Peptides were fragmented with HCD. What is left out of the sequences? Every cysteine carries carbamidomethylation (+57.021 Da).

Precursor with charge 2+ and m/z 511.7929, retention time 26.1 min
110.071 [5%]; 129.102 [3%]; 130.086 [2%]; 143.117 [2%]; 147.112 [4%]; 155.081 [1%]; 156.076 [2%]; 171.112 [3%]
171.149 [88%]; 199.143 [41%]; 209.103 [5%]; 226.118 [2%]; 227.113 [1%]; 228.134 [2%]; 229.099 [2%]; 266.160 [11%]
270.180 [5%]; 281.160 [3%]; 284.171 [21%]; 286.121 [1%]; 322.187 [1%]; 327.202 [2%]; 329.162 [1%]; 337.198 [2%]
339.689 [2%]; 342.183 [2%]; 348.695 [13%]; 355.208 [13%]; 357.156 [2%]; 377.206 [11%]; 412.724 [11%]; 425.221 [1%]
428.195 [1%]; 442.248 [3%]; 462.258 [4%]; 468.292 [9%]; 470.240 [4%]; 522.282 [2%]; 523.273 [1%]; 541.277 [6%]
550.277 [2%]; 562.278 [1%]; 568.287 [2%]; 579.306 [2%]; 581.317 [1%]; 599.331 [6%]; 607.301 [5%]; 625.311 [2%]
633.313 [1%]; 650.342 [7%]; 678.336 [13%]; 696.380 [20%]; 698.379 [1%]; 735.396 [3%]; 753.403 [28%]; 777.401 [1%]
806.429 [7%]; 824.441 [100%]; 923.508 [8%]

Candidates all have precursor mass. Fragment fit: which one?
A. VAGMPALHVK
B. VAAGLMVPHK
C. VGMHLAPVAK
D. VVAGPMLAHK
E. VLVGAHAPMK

Option D: VVAGPMLAHK. Matches (b and y ions) = 6 for A, 5 for B, 3 for C, 16 for D and 3 for E.

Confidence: 99%
Explained peaks: y1 at 147.112 | y2 at 284.171 | y3 at 355.208 | y4 at 468.292 | y5 at 599.331 | y6 at 696.380 | y6++ at 348.695 | y7 at 753.403 | y7++ at 377.206 | y8 at 824.441 | y8++ at 412.724 | y9 at 923.508 | y9++ at 462.258 | b2 at 199.143 | b3 at 270.180 | b4 at 327.202 | y1-H2O at 129.102 | y1-NH3 at 130.086 | y2-H2O at 266.160 | y3-H2O at 337.198 | a2 at 171.149 | int. VA-CO at 143.117 | int. GP at 155.081 | int. VA at 171.112 | int. AH at 209.103 | int. AGP at 226.118 | int. VAG at 228.134 | int. PM at 229.099 | int. GPM at 286.121 | int. LAH at 322.187 | int. PML at 342.183 | int. AGPM at 357.156 | int. PMLAH at 550.277 | imm(H) at 110.071